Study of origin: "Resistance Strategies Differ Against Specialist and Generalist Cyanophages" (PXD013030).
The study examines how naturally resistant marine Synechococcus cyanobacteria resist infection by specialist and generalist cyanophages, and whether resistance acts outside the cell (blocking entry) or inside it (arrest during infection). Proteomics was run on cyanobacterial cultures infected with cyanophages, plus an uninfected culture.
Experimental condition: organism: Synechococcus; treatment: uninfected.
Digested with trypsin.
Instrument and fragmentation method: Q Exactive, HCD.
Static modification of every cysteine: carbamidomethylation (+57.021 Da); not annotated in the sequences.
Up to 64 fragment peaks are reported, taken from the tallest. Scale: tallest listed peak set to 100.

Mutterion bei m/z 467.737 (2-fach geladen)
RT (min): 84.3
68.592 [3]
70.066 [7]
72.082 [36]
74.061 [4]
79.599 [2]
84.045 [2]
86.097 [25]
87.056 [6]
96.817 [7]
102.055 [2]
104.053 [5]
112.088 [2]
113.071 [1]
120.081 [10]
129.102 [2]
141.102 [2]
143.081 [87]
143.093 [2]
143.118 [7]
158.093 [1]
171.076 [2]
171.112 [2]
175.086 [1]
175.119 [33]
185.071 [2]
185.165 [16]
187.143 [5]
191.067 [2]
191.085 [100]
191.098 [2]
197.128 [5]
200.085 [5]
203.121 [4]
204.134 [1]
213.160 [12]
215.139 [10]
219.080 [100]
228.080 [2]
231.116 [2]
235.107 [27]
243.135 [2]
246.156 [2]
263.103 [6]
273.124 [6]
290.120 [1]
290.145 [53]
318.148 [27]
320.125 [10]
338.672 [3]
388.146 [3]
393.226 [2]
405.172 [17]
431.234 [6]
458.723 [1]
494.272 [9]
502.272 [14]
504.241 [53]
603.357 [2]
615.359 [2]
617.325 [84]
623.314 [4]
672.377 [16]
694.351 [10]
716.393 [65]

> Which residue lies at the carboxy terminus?
Residue: arginine (R).

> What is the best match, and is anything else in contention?
SMVLVDDR, 99%

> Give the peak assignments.
- immonium V, 72.08
- immonium L/I, 86.10
- immonium M, 104.05
- immonium R-NH3, 112.09
- y1-NH3, 158.09
- y1, 175.12
- int. VL-CO, 185.17
- a2, 191.09
- int. MV-CO, 203.12
- int. VL, 213.16
- b2, 219.08
- int. MV, 231.12
- y2, 290.15
- b3, 318.15
- y3-NH3, 388.15
- y3, 405.17
- b4, 431.23
- y4, 504.24
- y5, 617.33
- y6, 716.39

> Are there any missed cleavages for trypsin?
No missed cleavages.

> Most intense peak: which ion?
m/z 219.080 is due to b2, that is, the first 2 residues (SM), charge 1+.

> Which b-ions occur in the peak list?
b2, b3 and b4.

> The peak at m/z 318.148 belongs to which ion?
The peak at m/z 318.148 is assigned to b3, which represents the first 3 residues (SMV), charge 1+.